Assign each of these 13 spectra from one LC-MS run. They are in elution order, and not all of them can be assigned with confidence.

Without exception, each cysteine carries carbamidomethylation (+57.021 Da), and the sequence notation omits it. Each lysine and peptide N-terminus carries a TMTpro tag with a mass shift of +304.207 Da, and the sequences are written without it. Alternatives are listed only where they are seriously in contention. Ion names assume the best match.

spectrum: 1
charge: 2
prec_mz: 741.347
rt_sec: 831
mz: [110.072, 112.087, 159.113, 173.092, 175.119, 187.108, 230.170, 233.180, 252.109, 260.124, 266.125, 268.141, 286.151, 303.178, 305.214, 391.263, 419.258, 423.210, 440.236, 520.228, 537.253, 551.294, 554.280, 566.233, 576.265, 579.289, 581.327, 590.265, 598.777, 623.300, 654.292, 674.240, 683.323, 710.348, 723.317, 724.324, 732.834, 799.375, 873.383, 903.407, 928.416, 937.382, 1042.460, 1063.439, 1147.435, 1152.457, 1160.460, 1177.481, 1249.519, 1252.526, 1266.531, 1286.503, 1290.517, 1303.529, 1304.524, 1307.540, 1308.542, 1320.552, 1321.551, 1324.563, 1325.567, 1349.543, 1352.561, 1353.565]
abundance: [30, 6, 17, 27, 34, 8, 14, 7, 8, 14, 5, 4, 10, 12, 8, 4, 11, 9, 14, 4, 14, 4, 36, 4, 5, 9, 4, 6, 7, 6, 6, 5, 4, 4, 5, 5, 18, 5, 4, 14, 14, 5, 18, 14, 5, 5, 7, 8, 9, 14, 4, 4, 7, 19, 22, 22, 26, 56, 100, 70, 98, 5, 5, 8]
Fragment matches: 554.280 = y4, 175.119 = y1, 110.072 = Imm-H, 1042.460 = b6, 732.834 = p-17(2+), 928.416 = b5, 440.236 = y3, 903.407 = y7, 1063.439 = y8, 537.253 = y4-17, 303.178 = y2, 419.258 = b1, 286.151 = y2-17, 423.210 = y3-17, 579.289 = b2, 305.214 = whole tag, 654.292 = b8(2+), 112.087 = Imm-R-17, 590.265 = b7(2+), 723.317 = y6-17, 799.375 = b4, 391.263 = a1, 551.294 = a2, 683.323 = y5
Proposed sequence: NCYGENHQR (confidence 99%)
Taxon: Homo sapiens
Order not fixed by the main ion series: Y3-G4

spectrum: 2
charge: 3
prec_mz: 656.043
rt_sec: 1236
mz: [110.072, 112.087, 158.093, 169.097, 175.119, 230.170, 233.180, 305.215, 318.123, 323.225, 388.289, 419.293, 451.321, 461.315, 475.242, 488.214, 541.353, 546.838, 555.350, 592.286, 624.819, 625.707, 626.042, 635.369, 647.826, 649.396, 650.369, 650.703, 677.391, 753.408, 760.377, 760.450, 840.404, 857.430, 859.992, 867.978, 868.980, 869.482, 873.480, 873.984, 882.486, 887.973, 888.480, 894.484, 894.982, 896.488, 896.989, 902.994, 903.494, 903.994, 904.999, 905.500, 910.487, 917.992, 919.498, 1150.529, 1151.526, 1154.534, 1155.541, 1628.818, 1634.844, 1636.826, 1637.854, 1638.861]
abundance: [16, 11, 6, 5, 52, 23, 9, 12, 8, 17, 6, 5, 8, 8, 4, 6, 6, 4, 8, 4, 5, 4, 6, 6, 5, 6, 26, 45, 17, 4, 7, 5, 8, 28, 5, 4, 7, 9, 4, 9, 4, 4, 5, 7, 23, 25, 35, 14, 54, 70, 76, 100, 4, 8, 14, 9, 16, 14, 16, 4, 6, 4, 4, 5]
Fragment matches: 175.119 = y1, 650.703 = p-17(3+) M+1, 857.430 = y8, 650.369 = p-17(3+), 677.391 = b3, 305.215 = whole tag, 112.087 = Imm-R-17, 318.123 = y2-17, 461.315 = b1, 840.404 = y8-17, 555.350 = b4(2+), 760.377 = y7, 649.396 = a3, 158.093 = y1-17, 546.838 = b4-17(2+), 592.286 = y5, 753.408 = y11(2+)
Proposed sequence: RSEKPPAGSICR (confidence 99%)
Taxon: Homo sapiens
Order not fixed by the main ion series: S2-E3, P6-A7, G8-C11

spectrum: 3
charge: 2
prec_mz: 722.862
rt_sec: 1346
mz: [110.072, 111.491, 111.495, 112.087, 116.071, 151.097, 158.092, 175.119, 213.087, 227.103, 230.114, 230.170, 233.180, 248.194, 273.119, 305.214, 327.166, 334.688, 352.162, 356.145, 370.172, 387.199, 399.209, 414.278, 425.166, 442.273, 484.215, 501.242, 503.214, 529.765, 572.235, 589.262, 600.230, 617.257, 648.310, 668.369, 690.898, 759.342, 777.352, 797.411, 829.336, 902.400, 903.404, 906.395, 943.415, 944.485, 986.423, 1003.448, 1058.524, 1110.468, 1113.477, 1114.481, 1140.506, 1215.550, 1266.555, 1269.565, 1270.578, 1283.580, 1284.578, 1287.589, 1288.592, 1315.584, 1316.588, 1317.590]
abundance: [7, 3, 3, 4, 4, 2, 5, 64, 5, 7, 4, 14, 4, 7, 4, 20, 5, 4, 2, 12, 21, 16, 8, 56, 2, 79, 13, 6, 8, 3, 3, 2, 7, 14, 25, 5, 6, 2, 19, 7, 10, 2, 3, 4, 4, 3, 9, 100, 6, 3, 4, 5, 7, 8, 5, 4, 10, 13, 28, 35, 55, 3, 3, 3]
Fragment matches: 1003.448 = y8, 442.273 = b1, 175.119 = y1, 414.278 = a1, 648.310 = y5, 370.172 = y3-17, 305.214 = whole tag, 777.352 = y6, 387.199 = y3, 617.257 = int PEEFN, 484.215 = y4-17, 356.145 = int PEE, 986.423 = y8-17, 399.209 = b4(2+), 503.214 = int PEEF, 797.411 = b4, 110.072 = Imm-H, 227.103 = int PE, 501.242 = y4, 1058.524 = b6, 158.092 = y1-17, 668.369 = b3, 213.087 = int PD, 906.395 = y7, 112.087 = Imm-R-17, 273.119 = y2-17, 529.765 = b6(2+), 944.485 = b5, 759.342 = y6-18
Proposed sequence: HPEEFNPDR (confidence 99%)
Taxon: Homo sapiens
Order not fixed by the main ion series: P7-D8

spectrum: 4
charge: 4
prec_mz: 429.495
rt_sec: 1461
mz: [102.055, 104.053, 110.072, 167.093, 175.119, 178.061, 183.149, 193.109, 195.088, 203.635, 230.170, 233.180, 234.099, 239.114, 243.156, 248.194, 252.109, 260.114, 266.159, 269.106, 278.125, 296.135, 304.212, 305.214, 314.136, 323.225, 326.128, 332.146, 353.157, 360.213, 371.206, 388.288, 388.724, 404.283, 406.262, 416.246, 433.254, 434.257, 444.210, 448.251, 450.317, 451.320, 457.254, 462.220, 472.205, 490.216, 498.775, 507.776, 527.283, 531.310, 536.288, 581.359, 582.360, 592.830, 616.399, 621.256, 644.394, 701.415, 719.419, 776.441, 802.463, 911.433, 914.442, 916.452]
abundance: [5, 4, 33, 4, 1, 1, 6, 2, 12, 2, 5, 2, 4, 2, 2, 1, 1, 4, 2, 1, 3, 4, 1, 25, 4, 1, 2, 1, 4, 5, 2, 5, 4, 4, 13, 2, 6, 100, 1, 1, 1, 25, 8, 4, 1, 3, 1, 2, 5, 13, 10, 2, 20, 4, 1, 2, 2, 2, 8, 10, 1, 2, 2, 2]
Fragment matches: 434.257 = b1, 110.072 = Imm-H, 451.320 = y1, 305.214 = whole tag, 582.360 = y2, 406.262 = a1, 531.310 = b2, 195.088 = int HG, 776.441 = y4, 536.288 = y7(2+), 719.419 = y3, 457.254 = y5(2+), 360.213 = y3(2+), 527.283 = y7-18(2+), 102.055 = Imm-E, 296.135 = int GTH, 104.053 = Imm-M, 167.093 = int HG-28, 592.830 = y8(2+), 353.157 = int GTHG, 388.724 = y4(2+), 278.125 = int GTH-18, 701.415 = b4, 239.114 = int TH, 644.394 = b3, 507.776 = y6(2+), 326.128 = int GHM, 498.775 = b7(2+), 802.463 = b5, 269.106 = int HM, 332.146 = int HGH, 616.399 = a3
Proposed sequence: EPLGTHGHMK (confidence 99%)
Taxon: Homo sapiens
Order not fixed by the main ion series: none

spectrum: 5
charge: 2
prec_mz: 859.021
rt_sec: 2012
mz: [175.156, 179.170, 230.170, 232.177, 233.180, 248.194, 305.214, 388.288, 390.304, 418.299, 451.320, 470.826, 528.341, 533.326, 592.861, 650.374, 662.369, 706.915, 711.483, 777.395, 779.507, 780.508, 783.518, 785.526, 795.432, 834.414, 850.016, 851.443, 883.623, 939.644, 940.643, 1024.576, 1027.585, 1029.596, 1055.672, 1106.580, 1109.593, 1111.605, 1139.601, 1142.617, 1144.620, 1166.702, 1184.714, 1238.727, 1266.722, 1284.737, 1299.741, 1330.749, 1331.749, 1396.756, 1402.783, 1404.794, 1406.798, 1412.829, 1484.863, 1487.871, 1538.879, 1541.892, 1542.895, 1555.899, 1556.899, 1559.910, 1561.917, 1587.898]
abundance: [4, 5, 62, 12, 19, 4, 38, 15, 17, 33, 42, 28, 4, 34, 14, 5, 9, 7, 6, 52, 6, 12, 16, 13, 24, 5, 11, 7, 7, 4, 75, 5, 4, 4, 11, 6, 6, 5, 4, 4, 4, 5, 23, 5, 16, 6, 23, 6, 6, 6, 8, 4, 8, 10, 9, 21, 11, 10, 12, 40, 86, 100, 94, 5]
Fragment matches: 940.643 = y3, 777.395 = b4, 451.320 = y1, 305.214 = whole tag, 533.326 = b2, 418.299 = b1, 1299.741 = y6, 1184.714 = y5, 390.304 = a1, 1266.722 = b6, 592.861 = y5(2+), 1055.672 = y4, 850.016 = p-18(2+), 662.369 = b3, 883.623 = y2, 1238.727 = a6, 650.374 = y6(2+), 1166.702 = y5-18, 834.414 = b5, 528.341 = y4(2+)
Proposed sequence: IDEDGKK (confidence 50%); LDEDGKK (confidence 50%)
Mass alone cannot separate the I and L versions.

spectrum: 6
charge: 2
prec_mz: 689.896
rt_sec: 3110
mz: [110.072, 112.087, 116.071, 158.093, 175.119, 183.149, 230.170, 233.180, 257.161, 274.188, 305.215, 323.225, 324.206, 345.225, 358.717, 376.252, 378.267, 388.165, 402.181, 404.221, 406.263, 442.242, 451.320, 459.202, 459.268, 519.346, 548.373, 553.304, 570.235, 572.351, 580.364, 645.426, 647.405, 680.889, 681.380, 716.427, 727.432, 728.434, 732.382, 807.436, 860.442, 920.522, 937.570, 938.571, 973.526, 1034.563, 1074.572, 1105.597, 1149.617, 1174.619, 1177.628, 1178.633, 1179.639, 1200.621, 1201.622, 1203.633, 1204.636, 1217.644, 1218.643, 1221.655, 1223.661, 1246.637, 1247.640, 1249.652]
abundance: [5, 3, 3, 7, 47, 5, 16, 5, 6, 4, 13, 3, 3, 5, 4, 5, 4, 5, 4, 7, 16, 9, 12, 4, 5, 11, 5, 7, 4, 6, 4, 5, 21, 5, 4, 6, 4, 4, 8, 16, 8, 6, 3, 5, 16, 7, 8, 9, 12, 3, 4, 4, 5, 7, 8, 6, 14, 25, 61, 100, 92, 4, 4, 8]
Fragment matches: 175.119 = y1, 647.405 = b3, 406.263 = b1, 807.436 = b4, 973.526 = y8, 305.215 = whole tag, 519.346 = b2, 442.242 = y4-17, 1105.597 = b7, 860.442 = y7, 732.382 = y6, 158.093 = y1-17, 1034.563 = b6, 257.161 = y2-17, 920.522 = b5, 572.351 = y5, 345.225 = y3, 680.889 = p-18(2+), 388.165 = int CLN, 459.268 = y4, 274.188 = y2, 459.202 = int CLNA, 681.380 = p-17(2+), 402.181 = int LQC, 378.267 = a1, 112.087 = Imm-R-17
Proposed sequence: TLQCLNAVR (confidence 99%)
Taxon: Homo sapiens
Order not fixed by the main ion series: none

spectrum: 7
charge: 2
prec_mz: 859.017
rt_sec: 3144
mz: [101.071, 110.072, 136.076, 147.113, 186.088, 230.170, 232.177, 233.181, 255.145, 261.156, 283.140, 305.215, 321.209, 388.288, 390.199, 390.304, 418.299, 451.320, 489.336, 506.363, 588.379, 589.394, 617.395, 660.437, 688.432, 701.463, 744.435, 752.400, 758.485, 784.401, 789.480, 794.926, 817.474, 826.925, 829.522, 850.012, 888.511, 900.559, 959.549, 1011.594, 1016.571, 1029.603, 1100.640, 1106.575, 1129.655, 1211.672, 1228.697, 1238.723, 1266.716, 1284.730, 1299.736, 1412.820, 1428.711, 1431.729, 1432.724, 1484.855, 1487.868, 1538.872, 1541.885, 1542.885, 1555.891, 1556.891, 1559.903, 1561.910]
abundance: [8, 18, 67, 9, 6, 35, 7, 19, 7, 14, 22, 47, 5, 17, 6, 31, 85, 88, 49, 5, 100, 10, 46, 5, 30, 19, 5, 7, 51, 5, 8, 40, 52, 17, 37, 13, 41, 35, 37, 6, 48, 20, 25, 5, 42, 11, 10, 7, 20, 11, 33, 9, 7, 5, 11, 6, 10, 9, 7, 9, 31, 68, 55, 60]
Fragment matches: 588.379 = y2, 451.320 = y1, 418.299 = b1, 817.474 = b5, 758.485 = y4, 489.336 = b2, 1016.571 = b8, 305.215 = whole tag, 617.395 = b3, 1129.655 = b9, 888.511 = b6, 959.549 = b7, 829.522 = y5, 900.559 = y6, 1299.736 = y10, 390.304 = a1, 688.432 = b4, 1100.640 = y8, 1266.716 = b10, 1029.603 = y7, 701.463 = y3, 110.072 = Imm-H, 850.012 = p-18(2+), 1211.672 = y9-17, 589.394 = a3, 1228.697 = y9, 789.480 = a5, 101.071 = Imm-Q, 1238.723 = a10, 1011.594 = y7-18, 660.437 = a4
Proposed sequence: LAQAEAAGLHK (confidence 99%)
Taxon: Homo sapiens
Order not fixed by the main ion series: none

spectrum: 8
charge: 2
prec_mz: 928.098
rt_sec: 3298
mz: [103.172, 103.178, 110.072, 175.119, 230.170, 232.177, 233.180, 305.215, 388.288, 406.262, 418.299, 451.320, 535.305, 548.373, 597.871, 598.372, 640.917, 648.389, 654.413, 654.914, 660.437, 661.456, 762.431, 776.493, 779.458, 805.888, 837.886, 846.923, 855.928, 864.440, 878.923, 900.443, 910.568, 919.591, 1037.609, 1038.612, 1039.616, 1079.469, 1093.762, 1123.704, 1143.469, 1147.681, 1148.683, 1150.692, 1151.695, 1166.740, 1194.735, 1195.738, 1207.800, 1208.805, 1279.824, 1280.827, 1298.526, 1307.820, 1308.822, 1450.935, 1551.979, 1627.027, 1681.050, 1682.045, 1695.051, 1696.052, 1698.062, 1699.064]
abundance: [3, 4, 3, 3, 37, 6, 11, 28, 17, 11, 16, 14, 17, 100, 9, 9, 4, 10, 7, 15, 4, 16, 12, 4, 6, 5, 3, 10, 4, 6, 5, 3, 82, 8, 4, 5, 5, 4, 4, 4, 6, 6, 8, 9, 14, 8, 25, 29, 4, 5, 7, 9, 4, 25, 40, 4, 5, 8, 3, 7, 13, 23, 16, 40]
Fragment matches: 548.373 = y2, 1308.822 = b6 M+1, 1195.738 = b5 M+1, 305.215 = whole tag, 1307.820 = b6, 1194.735 = b5, 535.305 = b2, 661.456 = y3, 451.320 = y1, 762.431 = b4, 406.262 = b1, 648.389 = b3, 598.372 = b5(2+) M+1, 597.871 = b5(2+), 1280.827 = a6 M+1, 1166.740 = a5, 919.591 = p-17(2+), 654.413 = b6(2+), 1279.824 = a6, 1208.805 = y5 M+1, 1093.762 = y4, 660.437 = int LNK, 1207.800 = y5
Proposed sequence: TELNKLPK (confidence 99%)
Taxon: Homo sapiens
Order not fixed by the main ion series: none

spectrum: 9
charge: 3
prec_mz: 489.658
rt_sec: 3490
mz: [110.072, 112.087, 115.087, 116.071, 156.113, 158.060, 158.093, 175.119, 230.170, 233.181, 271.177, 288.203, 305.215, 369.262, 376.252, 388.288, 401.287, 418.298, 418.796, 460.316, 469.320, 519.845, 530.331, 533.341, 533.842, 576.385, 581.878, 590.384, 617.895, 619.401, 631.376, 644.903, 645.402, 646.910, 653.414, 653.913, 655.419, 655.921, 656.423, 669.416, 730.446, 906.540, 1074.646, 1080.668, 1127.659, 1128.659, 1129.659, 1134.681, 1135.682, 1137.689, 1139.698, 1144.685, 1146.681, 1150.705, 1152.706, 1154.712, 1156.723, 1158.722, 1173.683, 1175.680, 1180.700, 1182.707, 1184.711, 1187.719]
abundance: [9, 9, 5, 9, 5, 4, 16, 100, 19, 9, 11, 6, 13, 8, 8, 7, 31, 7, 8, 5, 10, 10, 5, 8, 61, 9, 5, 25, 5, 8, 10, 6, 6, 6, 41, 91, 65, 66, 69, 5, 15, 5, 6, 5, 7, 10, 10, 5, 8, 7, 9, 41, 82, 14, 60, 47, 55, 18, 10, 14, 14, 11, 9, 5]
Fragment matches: 175.119 = y1, 533.842 = b4(2+), 401.287 = y3, 590.384 = b5(2+), 158.093 = y1-17, 730.446 = y6, 305.215 = whole tag, 271.177 = y2-17, 631.376 = y5, 469.320 = b3(2+), 112.087 = Imm-R-17, 418.796 = b2(2+), 369.262 = b1(2+), 288.203 = y2, 460.316 = b3-18(2+), 530.331 = y4
Proposed sequence: KVTELLR (confidence 95%)
Taxon: Homo sapiens
Order not fixed by the main ion series: none

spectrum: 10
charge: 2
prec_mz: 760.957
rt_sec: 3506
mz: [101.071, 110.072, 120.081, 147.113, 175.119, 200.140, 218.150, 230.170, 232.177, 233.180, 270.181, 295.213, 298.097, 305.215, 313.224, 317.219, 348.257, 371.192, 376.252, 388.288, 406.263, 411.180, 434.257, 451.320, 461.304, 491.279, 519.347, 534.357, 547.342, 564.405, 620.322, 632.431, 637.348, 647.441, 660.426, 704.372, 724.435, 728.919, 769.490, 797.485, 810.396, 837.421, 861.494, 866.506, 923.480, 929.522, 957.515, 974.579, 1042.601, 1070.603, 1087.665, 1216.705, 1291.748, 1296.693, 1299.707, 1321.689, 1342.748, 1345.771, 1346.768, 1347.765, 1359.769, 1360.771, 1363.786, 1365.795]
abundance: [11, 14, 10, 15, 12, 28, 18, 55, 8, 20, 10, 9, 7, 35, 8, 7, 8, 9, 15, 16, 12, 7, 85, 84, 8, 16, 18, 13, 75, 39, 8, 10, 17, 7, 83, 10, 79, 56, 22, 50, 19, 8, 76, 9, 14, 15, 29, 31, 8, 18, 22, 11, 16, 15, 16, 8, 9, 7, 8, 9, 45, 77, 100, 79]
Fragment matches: 434.257 = b1, 451.320 = y1, 660.426 = b3, 724.435 = y3, 861.494 = y4, 547.342 = b2, 797.485 = b4, 564.405 = y2, 305.215 = whole tag, 974.579 = y5, 957.515 = b5, 1087.665 = y6, 769.490 = a4, 1070.603 = b6, 519.347 = a2, 929.522 = a5, 110.072 = Imm-H, 406.263 = a1, 632.431 = a3, 1042.601 = a6, 411.180 = int LHC, 298.097 = int HC
Proposed sequence: EILHCLK (confidence 99%)
Taxon: Homo sapiens
Order not fixed by the main ion series: none

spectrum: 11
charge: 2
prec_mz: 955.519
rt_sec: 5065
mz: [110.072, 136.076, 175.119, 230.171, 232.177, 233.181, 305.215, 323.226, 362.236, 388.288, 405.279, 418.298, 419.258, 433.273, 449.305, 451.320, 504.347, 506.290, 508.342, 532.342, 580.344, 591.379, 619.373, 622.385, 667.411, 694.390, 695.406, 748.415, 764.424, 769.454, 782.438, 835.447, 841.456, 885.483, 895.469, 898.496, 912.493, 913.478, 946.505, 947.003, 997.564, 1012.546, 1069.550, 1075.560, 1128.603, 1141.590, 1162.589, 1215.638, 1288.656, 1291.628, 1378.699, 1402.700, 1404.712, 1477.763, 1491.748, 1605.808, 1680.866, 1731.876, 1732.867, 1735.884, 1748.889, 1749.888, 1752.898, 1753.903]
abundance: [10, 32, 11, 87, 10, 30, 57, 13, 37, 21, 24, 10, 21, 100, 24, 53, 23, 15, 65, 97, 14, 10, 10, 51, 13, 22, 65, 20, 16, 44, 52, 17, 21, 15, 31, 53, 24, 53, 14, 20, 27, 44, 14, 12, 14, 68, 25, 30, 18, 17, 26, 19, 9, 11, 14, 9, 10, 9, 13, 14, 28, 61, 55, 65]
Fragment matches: 433.273 = b2, 532.342 = b3, 1141.590 = b8, 508.342 = y2, 695.406 = b4, 305.215 = whole tag, 913.478 = b6, 451.320 = y1, 898.496 = y5, 782.438 = b5, 622.385 = y3, 769.454 = y4, 1012.546 = b7, 362.236 = b1, 136.076 = Imm-Y, 895.469 = b6-18, 1215.638 = y8, 997.564 = y6, 1378.699 = y9, 405.279 = a2, 504.347 = a3, 947.003 = p-17(2+), 1402.700 = b10, 1288.656 = b9, 764.424 = b5-18, 885.483 = a6, 1128.603 = y7, 667.411 = a4, 1477.763 = y10
Proposed sequence: GAVYSMVEFNGK (confidence 99%)
Taxon: Homo sapiens
Order not fixed by the main ion series: none

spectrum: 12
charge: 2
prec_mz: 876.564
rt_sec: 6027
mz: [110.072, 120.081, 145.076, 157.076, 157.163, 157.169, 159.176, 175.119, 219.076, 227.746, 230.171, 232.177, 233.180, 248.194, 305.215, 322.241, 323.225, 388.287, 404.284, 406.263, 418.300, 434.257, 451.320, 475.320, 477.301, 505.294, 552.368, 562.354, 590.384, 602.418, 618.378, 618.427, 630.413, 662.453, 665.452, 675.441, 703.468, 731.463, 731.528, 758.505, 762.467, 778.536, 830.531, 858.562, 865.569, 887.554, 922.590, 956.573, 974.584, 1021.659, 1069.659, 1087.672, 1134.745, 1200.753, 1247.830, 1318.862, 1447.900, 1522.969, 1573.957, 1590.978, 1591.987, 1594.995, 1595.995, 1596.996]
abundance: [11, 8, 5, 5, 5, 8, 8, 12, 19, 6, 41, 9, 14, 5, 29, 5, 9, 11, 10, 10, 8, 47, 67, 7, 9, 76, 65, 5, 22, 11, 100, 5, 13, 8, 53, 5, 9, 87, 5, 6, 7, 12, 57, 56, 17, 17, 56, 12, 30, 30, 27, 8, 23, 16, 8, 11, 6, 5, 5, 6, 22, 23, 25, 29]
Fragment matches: 618.378 = b3, 731.463 = b4, 505.294 = b2, 451.320 = y1, 552.368 = y2, 830.531 = b5, 922.590 = y6, 665.452 = y3, 434.257 = b1, 1021.659 = y7, 974.584 = b7, 305.215 = whole tag, 1069.659 = b8-18, 1134.745 = y8, 590.384 = a3, 865.569 = y5, 887.554 = b6, 1200.753 = b9, 778.536 = y4, 956.573 = b7-18, 1318.862 = y10, 406.263 = a1, 477.301 = a2, 703.468 = a4, 1247.830 = y9, 1087.672 = b8
Proposed sequence: EAIIVGSIITK (confidence 99%)
Taxon: Homo sapiens
Order not fixed by the main ion series: none

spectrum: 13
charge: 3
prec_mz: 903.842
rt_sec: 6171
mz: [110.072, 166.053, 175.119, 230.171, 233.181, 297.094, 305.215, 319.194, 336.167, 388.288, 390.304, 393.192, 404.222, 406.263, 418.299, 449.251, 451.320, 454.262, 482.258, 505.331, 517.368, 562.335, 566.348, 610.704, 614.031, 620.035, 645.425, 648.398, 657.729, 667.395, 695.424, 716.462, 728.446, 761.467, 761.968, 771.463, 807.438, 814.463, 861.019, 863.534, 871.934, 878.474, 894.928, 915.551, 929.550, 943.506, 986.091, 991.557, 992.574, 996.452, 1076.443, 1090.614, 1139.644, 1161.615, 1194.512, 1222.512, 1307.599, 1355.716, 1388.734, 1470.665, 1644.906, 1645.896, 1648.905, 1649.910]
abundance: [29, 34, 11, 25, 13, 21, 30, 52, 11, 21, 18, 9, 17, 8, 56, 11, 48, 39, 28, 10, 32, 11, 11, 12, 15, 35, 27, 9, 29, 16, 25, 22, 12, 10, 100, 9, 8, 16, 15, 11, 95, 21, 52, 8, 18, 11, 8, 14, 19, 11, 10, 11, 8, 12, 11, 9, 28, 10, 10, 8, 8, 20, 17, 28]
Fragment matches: 761.968 = b9(2+), 166.053 = y1, 305.215 = whole tag, 110.072 = Imm-H, 878.474 = b6, 297.094 = y2, 929.550 = b12(2+), 861.019 = b11(2+), 991.557 = b7, 562.335 = int PTHII, 449.251 = int PTHI, 336.167 = int PTH, 505.331 = b2, 986.091 = b13(2+), 406.263 = b1, 807.438 = b5
Proposed sequence: TVMNGALVKPTHIIVETMM(+15.99) (confidence 90%); TVMNGALVKPTHIIVETM(+15.99)M (confidence 5%)
These differ only in where the modification sits.
Taxon: Homo sapiens
Order not fixed by the main ion series: M3-G5, V8-K9, P10-T11, I14-T17

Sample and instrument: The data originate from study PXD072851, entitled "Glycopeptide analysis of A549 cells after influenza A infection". Sample details: organism: Homo sapiens; influenza A virus; strain: A549; material: cells; fraction: F14. Protease: trypsin. Fragmentation method: HCD.